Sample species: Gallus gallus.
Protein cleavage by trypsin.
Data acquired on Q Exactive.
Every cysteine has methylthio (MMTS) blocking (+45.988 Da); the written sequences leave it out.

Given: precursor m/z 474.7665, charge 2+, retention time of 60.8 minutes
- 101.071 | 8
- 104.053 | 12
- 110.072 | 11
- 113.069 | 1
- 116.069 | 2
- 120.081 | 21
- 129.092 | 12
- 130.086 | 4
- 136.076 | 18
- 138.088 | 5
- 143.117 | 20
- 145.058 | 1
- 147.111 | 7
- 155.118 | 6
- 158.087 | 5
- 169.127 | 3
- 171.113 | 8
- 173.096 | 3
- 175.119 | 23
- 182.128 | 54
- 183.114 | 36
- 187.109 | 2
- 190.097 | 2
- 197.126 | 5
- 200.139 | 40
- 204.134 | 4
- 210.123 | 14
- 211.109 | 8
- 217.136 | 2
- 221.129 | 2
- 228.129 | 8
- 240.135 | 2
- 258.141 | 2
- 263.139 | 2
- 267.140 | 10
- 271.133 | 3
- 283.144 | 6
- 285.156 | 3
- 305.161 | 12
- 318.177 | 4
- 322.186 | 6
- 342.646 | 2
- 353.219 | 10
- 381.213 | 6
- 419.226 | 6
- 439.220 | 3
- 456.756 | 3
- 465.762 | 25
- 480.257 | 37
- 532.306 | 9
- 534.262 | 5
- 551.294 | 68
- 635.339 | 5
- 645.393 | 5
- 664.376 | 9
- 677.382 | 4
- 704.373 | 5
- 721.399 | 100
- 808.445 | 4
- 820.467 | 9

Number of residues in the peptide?
Its length is 9 residues.

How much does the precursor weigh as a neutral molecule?
The expression (m/z − 1.00728) × 2 evaluates to 947.518 Da.

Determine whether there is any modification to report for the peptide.
No, none.

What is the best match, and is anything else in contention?
QVGLAGTFR, 0.99

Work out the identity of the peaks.
101.071: a1
120.081: imm F
143.117: GL-CO internal
171.113: GL internal
175.119: y1
200.139: a2
210.123: b2-H2O
211.109: b2-NH3
285.156: b3
305.161: y2-NH3
322.186: y2
381.213: b4-NH3
465.762: precursor-H2O^2+
480.257: y4
534.262: y5-NH3
551.294: y5
664.376: y6
704.373: y7-NH3
721.399: y7
820.467: y8

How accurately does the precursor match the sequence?
Calc. m/z 474.7667, error -0.4 ppm.

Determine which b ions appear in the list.
b3.